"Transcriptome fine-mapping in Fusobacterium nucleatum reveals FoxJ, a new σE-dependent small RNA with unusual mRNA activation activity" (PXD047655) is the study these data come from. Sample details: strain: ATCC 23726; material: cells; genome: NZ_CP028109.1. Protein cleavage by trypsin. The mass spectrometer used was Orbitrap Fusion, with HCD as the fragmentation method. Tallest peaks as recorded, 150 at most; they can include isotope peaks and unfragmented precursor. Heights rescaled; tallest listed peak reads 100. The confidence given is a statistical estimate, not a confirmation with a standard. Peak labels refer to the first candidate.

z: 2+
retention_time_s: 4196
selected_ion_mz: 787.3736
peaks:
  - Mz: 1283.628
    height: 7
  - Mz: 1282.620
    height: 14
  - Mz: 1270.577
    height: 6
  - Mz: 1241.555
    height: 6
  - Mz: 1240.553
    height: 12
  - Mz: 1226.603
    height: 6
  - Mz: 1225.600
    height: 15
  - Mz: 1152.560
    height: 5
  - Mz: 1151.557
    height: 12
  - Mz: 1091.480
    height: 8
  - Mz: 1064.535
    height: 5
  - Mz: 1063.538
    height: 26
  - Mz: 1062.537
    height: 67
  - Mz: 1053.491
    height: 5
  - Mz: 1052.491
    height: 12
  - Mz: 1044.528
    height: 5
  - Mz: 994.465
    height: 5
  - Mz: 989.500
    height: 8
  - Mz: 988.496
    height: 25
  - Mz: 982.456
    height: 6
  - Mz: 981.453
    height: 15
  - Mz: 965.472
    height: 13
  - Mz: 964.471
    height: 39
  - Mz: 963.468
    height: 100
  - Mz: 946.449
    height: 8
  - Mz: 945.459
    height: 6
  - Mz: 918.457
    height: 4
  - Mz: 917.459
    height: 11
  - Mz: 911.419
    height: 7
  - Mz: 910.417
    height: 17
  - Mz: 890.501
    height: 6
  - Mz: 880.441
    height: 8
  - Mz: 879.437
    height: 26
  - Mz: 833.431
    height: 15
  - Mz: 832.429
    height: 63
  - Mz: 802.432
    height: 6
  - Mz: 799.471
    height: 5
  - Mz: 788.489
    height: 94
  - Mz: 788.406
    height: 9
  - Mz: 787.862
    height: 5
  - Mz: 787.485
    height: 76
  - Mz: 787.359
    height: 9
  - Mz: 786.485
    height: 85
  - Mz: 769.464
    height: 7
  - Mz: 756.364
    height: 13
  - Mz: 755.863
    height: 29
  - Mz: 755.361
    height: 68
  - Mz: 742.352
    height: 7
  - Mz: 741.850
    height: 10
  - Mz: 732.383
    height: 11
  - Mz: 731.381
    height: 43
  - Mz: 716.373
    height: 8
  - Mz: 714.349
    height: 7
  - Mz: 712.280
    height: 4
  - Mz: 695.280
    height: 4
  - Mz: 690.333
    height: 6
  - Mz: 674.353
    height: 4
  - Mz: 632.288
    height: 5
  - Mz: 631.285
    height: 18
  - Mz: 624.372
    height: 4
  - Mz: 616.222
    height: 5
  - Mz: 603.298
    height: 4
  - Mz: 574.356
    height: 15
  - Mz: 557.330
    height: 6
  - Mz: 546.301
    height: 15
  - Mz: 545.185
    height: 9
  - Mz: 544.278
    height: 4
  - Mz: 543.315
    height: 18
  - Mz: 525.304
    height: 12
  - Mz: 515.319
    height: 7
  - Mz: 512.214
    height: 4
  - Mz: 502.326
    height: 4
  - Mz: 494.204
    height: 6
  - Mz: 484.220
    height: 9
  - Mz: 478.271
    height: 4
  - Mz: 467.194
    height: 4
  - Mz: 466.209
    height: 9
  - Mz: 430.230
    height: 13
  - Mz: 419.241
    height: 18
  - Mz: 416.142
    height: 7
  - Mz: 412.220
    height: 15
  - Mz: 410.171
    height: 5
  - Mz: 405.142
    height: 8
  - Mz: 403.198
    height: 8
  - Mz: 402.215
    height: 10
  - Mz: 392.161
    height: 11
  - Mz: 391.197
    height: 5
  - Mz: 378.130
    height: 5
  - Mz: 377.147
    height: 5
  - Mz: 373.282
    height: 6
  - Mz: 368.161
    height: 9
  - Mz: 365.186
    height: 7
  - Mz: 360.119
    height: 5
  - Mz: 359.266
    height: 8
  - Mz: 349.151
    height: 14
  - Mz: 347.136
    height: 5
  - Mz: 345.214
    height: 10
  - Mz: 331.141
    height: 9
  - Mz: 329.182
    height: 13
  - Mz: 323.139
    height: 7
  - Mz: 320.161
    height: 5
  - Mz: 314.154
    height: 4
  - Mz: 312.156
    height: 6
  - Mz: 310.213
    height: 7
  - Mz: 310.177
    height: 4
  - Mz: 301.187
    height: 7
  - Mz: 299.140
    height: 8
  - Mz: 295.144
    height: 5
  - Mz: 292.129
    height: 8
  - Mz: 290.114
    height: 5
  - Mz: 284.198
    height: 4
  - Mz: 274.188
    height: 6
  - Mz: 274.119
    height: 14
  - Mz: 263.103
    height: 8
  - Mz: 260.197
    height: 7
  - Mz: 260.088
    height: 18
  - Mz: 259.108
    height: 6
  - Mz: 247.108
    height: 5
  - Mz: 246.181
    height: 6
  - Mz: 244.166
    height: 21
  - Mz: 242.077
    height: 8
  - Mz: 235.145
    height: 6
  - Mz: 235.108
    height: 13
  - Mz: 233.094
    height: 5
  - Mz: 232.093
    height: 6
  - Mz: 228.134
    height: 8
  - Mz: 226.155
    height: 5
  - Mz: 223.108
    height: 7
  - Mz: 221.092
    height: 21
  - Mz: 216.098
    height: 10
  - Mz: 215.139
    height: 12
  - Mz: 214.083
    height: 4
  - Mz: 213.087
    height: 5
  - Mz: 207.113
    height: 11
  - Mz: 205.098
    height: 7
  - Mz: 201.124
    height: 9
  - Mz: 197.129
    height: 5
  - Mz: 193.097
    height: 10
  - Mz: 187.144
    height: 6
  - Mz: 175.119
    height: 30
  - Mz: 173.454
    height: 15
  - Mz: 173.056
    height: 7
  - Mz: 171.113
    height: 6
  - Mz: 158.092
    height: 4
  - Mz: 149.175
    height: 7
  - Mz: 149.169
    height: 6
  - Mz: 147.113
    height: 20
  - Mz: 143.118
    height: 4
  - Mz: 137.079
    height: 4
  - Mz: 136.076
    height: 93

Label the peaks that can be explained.
| m/z | ion |
|---|---|
| 136.076 | Imm-Y |
| 137.079 | Imm-Y isotope |
| 158.092 | y1-17 |
| 175.119 | y1 |
| 274.119 | b3-18 |
| 274.188 | y2 |
| 292.129 | b3 |
| 320.161 | int GYV |
| 331.141 | b4-18 |
| 349.151 | b4 |
| 368.161 | int FGY |
| 484.220 | a5 |
| 494.204 | b5-18 |
| 512.214 | b5 |
| 546.301 | y5 |
| 674.353 | y6 |
| 714.349 | y7-17 |
| 731.381 | y7 |
| 732.383 | y7 isotope |
| 832.429 | y8 |
| 833.431 | y8 isotope |
| 945.459 | y9-18 |
| 946.449 | y9-17 |
| 963.468 | y9 |
| 964.471 | y9 isotope |
| 965.472 | y9 2nd isotope |
| 1044.528 | y10-18 |
| 1062.537 | y10 |
| 1063.538 | y10 isotope |
| 1064.535 | y10 2nd isotope |
| 1225.600 | y11 |
| 1226.603 | y11 isotope |
| 1282.620 | y12 |
| 1283.628 | y12 isotope |

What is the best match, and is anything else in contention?
GSFGYVMTGQGNTVR (0.99)

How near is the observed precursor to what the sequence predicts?
With a calculated m/z of 787.3750, the error comes to -1.8 ppm.

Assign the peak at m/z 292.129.
Identity of m/z 292.129: b3 - the first 3 residues (GSF), charge 1+.

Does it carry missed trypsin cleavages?
Zero missed sites.